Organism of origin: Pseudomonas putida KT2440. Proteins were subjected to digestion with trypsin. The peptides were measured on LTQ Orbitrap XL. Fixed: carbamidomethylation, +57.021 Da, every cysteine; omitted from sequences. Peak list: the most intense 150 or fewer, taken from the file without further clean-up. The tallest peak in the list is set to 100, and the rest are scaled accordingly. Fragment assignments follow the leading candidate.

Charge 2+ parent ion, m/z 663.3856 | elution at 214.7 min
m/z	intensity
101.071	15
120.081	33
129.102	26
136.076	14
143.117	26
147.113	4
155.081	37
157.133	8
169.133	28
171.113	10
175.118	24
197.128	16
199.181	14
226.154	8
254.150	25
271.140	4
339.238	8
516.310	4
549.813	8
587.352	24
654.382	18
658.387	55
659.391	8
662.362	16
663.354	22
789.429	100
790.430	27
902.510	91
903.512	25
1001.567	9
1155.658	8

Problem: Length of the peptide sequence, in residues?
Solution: A total of 13 residues.

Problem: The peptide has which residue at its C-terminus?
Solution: Arginine [R].

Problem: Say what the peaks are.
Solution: 175.118: y1; 516.310: y4; 587.352: y5; 658.387: y6; 789.429: y7; 902.510: y8; 1001.567: y9; 549.813: y10²⁺; 1155.658: y11; 171.113: b2; 143.117: a2; 654.382: p-H2O²⁺; 155.081: internal-GP; 169.133: internal-PV-CO; 197.128: internal-PV; 254.150: internal-GPV; 659.391: y6 iso1; 790.430: y7 iso1; 903.512: y8 iso1

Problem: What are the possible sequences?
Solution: GLGPVLMAALVER
Conf.: 0.99

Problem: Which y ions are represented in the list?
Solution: y1, y4, y5, y6, y7, y8, y9, y10 and y11.

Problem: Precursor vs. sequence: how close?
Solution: That is an error of +2.2 ppm, since the calculated m/z is 663.3841.

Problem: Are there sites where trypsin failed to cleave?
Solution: Zero.

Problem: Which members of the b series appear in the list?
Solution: b2.